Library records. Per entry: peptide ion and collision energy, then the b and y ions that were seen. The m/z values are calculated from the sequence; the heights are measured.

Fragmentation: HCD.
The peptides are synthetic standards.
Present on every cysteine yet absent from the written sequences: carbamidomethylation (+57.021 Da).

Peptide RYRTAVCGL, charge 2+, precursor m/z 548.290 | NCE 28
```text
* 132.102|42 [y1]
* 189.123|41 [y2]
* 289.164|22 [b4(2+)]
* 324.682|16 [b5(2+)]
* 349.154|100 [y3]
* 374.217|29 [b6(2+)]
* 454.232|53 [b7(2+)]
* 476.273|22 [b3]
* 482.743|29 [b8(2+)]
* 776.408|14 [y7]
* 939.472|34 [y8]
```

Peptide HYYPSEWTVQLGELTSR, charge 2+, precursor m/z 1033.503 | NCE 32
```text
* 175.119|6 [y1]
* 301.130|85 [b2]
* 464.193|47 [b3]
* 662.347|14 [y6]
* 775.431|5 [y7]
* 883.441|16 [y15(2+)]
* 903.489|14 [y8]
* 1002.558|6 [y9]
* 1103.605|21 [y10]
* 1289.685|27 [y11]
* 1418.727|5 [y12]
* 1505.759|12 [y13]
* 1602.812|100 [y14]
* 1765.875|49 [y15]
```

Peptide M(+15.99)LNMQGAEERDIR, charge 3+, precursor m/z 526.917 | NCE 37
```text
* 175.119|18 [y1]
* 261.127|8 [b2]
* 280.169|3 [y4(2+)]
* 288.203|100 [y2]
* 344.690|6 [y5(2+)]
* 375.170|3 [b3]
* 403.230|3 [y3]
* 409.212|1 [y6(2+)]
* 444.730|1 [y7(2+)]
* 473.241|10 [y8(2+)]
* 506.210|1 [b4]
* 537.270|7 [y9(2+)]
* 559.331|1 [y4]
* 602.791|12 [y10(2+)]
* 659.812|17 [y11(2+)]
* 688.374|1 [y5]
* 716.354|5 [y12(2+)]
* 945.475|1 [y8]
* 1073.533|1 [y9]
```

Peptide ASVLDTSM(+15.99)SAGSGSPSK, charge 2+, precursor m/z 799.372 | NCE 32
```text
* 147.113|13 [y1]
* 159.076|17 [b2]
* 234.145|14 [y2]
* 258.145|58 [b3]
* 331.198|94 [y3]
* 371.229|15 [b4]
* 418.230|23 [y4]
* 462.708|3 [y10(2+)]
* 475.251|28 [y5]
* 486.256|11 [b5]
* 506.224|3 [y11(2+)]
* 556.748|5 [y12(2+)]
* 562.283|21 [y6]
* 587.304|6 [b6]
* 614.262|3 [y13(2+)]
* 619.305|63 [y7]
* 670.804|15 [y14(2+)]
* 674.336|3 [b7]
* 690.342|35 [y8]
* 720.338|3 [y15(2+)]
* 777.374|61 [y9]
* 821.371|2 [b8]
* 908.403|2 [b9]
* 924.409|28 [y10]
* 1011.441|54 [y11]
* 1112.489|56 [y12]
* 1227.516|100 [y13]
* 1340.600|32 [y14]
* 1439.668|3 [y15]
```

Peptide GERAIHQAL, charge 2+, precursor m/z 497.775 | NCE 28
```text
* 132.102|5 [y1]
* 187.071|1 [b2]
* 203.139|3 [y2]
* 331.198|6 [y3]
* 332.680|13 [b6(2+)]
* 343.172|2 [b3]
* 396.709|100 [b7(2+)]
* 404.743|2 [y7(2+)]
* 414.210|2 [b4]
* 432.228|77 [b8(2+)]
* 468.257|7 [y4]
* 469.264|2 [y8(2+)]
* 527.294|13 [b5]
* 581.341|1 [y5]
* 652.378|1 [y6]
* 664.353|49 [b6]
* 792.411|4 [b7]
* 808.479|1 [y7]
* 863.448|1 [b8]
```

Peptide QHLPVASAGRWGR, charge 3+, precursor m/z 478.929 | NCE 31
```text
* 175.119|5 [y1]
* 266.125|5 [b2]
* 367.203|1 [b7(2+)]
* 379.209|4 [b3]
* 395.209|1 [y7(2+)]
* 418.220|2 [y3]
* 430.728|5 [y8(2+)]
* 431.233|2 [b9(2+)]
* 480.262|4 [y9(2+)]
* 528.789|100 [y10(2+)]
* 585.331|38 [y11(2+)]
* 653.860|1 [y12(2+)]
* 789.411|1 [y7]
* 860.449|3 [y8]
```

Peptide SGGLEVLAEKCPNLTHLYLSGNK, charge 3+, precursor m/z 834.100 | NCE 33
```text
* 145.061|18 [b2]
* 147.113|55 [y1]
* 202.082|95 [b3]
* 261.156|24 [y2]
* 315.166|67 [b4]
* 318.177|21 [y3]
* 405.209|73 [y4]
* 444.209|90 [b5]
* 466.253|24 [y8(2+)]
* 518.293|40 [y5]
* 543.277|38 [b6]
* 656.361|18 [b7]
* 681.357|68 [y6]
* 727.398|22 [b8]
* 758.882|38 [y13(2+)]
* 794.441|58 [y7]
* 822.930|26 [y14(2+)]
* 922.970|81 [y16(2+)]
* 931.500|53 [y8]
* 979.512|67 [y17(2+)]
* 1029.046|36 [y18(2+)]
* 1032.547|57 [y9]
* 1093.567|27 [y19(2+)]
* 1356.727|100 [y12]
* 1516.758|20 [y13]
```